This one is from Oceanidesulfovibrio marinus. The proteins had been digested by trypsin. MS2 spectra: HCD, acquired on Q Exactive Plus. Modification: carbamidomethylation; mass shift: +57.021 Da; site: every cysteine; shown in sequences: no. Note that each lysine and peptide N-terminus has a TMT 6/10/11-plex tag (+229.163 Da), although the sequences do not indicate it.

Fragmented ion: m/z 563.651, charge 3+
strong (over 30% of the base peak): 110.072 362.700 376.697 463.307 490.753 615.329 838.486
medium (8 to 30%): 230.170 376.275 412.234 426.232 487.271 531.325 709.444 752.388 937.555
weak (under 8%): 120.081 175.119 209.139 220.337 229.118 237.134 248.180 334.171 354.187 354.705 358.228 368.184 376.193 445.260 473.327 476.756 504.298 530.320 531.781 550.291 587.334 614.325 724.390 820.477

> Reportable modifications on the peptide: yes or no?
The answer is no.

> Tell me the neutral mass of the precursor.
Mass (neutral) 1687.931 Da, computed as (m/z − 1.00728) × 3.

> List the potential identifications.
GAEQHVEFVSK, secure, 99%

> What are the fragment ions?
376.697 [b5++]; 110.072 [immonium H]; 615.329 [b4+]; 463.307 [y2+]; 490.753 [b7++]; 838.486 [y5+]; 709.444 [y4+]; 426.232 [b6++]; 376.275 [y1+]; 487.271 [b3+]; 230.170 [intact tag]; 752.388 [b5+]; 937.555 [y6+]; 820.477 [y5-H2O+]; 229.118 [internal-VE]; 587.334 [a4+]; 724.390 [a5+]; 358.228 [b2+]; 368.184 [b5-NH3++]; 120.081 [immonium F]; 237.134 [internal-HV]; 209.139 [internal-HV-CO]

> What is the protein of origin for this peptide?
P-II family nitrogen regulator (E8L03_20575, A0ABX6NN74), residues 48 to 58 (not unique: other genes encoding it, 1).